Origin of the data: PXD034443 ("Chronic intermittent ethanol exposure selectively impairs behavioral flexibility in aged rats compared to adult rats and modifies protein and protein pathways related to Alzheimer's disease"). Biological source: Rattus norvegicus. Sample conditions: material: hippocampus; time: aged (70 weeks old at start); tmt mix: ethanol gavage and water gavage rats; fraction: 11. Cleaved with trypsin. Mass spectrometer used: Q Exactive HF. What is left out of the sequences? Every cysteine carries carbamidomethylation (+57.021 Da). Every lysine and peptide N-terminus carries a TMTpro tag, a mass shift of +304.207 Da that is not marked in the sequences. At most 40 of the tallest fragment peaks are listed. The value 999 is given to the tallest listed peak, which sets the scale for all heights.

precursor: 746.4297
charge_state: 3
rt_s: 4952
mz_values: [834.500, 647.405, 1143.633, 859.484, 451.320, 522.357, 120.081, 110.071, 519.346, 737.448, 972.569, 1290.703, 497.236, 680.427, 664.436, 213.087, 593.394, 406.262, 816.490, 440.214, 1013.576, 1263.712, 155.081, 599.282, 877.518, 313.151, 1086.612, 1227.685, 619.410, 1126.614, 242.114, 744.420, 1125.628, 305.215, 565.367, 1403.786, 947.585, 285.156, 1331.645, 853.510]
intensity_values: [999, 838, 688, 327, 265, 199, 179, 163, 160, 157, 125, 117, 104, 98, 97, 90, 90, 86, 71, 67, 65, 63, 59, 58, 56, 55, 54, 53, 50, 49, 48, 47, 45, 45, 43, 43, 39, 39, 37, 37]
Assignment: TIQPDLNGFIPGSAAK
How sure: 99%
Chemical formula: C89[13C]14H167N21[15N]4O29
Calculated monoisotopic mass: 2236.2713 Da
Precursor error: -1.8 ppm
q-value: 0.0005
Measured neutral mass: 2236.267 Da
Interpreted peaks: y(6) (834.50), b(3) (647.41), b(8) (1143.63), b(5) (859.48), y(1) (451.32), y(2) (522.36), imm. F (120.08), b(2) (519.35), y(5) (737.45), b(6) (972.57), b(9) (1290.70), internal-PDLNG (497.24), y(4) (680.43), internal-PD (213.09), y(3) (593.39), b(1) (406.26), y(6)-H2O (816.49), internal-PDLN (440.21), internal-PG (155.08), internal-PGSA (313.15), b(7) (1086.61), a(3) (619.41), b(8)-NH3 (1126.61), internal-PGS (242.11), b(8)-H2O (1125.63), whole tag (305.22), b(10) (1403.79), y(7) (947.59), internal-LNG (285.16)